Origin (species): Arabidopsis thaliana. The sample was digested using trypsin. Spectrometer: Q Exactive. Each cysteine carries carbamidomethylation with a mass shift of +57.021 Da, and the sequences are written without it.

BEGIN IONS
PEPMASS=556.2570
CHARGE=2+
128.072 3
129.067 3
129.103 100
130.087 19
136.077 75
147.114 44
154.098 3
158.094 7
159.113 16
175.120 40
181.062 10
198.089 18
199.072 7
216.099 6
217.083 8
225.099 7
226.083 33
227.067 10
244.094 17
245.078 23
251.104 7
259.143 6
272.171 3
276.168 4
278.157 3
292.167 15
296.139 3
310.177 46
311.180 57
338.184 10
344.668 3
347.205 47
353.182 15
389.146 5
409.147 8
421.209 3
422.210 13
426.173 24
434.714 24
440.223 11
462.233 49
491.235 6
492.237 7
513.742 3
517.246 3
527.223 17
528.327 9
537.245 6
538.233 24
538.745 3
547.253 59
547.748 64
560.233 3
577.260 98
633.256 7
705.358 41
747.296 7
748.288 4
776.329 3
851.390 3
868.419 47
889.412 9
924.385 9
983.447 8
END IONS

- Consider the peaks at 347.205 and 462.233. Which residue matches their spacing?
  Gap 115.028: aspartate (D), residue mass 115.027.

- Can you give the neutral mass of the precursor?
  Mass (neutral) 1110.499 Da, computed as (m/z − 1.00728) × 2.

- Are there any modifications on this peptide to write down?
  The answer is no.

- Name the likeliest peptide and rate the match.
  QDYKDDATR
Probability correct: 99%

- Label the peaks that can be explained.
  y1 = 175.12 | y2 = 276.17 | y3 = 347.21 | y4 = 462.23 | y5 = 577.26 | y6 = 705.36 | y6++ = 353.18 | y7 = 868.42 | y7++ = 434.71 | y8 = 983.45 | b2 = 244.09 | y1-NH3 = 158.09 | y2-NH3 = 259.14 | y5-NH3 = 560.23 | y6-NH3++ = 344.67 | y7-NH3 = 851.39 | b2-H2O = 226.08 | b2-NH3 = 227.07 | b3-H2O = 389.15 | b4-H2O = 517.25 | b5-NH3 = 633.26 | b6-H2O = 747.30 | b6-NH3 = 748.29 | a2 = 216.10 | parent-H2O++ = 547.25 | parent-NH3++ = 547.75 | internal YK = 292.17 | immonium Y = 136.08

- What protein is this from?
  Proteasome subunit alpha type-4-A (PAC1, O81148), residues 177 to 185; number of other genes with the same peptide: 3.